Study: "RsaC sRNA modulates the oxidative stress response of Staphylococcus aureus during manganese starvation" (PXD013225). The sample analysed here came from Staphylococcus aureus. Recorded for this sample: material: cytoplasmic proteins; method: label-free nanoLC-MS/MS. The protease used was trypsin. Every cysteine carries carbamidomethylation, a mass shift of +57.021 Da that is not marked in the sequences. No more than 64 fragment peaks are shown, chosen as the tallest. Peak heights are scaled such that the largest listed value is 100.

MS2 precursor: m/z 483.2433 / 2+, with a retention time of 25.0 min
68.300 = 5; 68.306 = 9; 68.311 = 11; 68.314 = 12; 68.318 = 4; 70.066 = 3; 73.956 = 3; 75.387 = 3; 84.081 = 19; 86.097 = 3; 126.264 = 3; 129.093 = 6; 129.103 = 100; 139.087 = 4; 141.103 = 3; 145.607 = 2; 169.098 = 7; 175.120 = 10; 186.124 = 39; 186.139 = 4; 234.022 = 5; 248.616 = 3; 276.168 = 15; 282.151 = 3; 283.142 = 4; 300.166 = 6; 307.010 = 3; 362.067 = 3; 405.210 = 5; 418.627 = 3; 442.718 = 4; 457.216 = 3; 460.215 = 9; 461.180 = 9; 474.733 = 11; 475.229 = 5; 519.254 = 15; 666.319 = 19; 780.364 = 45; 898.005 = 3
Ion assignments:
| m/z | ion |
|---|---|
| 175.120 | y(1) +R |
| 276.168 | y(2) +T |
| 405.210 | y(3) +E |
| 519.254 | y(4) +N |
| 666.319 | y(5) +F |
| 780.364 | y(6) +N |
| 186.124 | b(2) +GK |
| 300.166 | b(3) +N |
| 169.098 | b(2)-NH3 |
| 283.142 | b(3)-NH3 |
| 474.733 | parent-NH3²⁺ |
| 84.081 | Imm-K-NH3 |
Best hit: GKNFNETR 99%
Modified residues: none | Molecular formula: C40H64N14O14 | Calculated mass: 964.4726 Da | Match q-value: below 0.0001 | Protein: L-threonine dehydratase catabolic TdcB (tdcB, Q99U50) | Protein's organism: Staphylococcus aureus | Order not fixed by the main ion series: G1-K2